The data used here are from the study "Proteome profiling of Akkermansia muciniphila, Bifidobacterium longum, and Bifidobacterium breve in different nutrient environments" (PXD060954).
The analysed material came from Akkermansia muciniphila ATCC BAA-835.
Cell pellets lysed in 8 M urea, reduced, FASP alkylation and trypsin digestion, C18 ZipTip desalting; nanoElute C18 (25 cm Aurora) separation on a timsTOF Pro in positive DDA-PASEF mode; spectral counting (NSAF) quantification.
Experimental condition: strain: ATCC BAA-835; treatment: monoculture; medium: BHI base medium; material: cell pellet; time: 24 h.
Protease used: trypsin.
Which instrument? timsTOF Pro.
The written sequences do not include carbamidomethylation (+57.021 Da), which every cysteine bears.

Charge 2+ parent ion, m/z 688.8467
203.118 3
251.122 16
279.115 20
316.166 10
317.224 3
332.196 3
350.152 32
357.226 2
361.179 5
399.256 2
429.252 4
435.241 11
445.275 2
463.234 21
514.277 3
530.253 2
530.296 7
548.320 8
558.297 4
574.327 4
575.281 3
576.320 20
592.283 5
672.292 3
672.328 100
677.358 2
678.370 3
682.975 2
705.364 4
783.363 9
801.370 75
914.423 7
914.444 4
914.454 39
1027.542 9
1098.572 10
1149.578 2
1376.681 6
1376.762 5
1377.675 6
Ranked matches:
1. FMALLEPVDDAR - 0.99
Monoisotopic mass: 1375.6806 Da
Precursor error: -1.3 ppm
Share of listed intensity explained: 85%
Bonds covered: 7 of 11
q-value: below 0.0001
Protein: Biotin and thiamin synthesis associated (Amuc_1117, B2UR58)
Position in protein: 21-32
Taxon: Akkermansia muciniphila
Observed mass: 1375.679 Da
Stretches of unproven order: F1-M2, V8-D9, D10-R12
Peaks accounted for:
203.118 3 none
251.122 16 a2+
279.115 20 b2+
316.166 10 internal MAL
317.224 3 none
332.196 3 none
350.152 32 b3+
357.226 2 none
361.179 5 y3+
399.256 2 none
429.252 4 internal MALL
435.241 11 a4+
445.275 2 none
463.234 21 b4+
514.277 3 y9++
530.253 2 none
530.296 7 none
548.320 8 none
558.297 4 none
574.327 4 none
575.281 3 y5+
576.320 20 b5+
592.283 5 none
672.292 3 none
672.328 100 y6+
677.358 2 none
678.370 3 none
682.975 2 none
705.364 4 b6+
783.363 9 y7-H2O+
801.370 75 y7+
914.423 7 none
914.444 4 none
914.454 39 y8+
1027.542 9 y9+
1098.572 10 y10+
1149.578 2 none
1376.681 6 p+
1376.762 5 none
1377.675 6 p+ iso1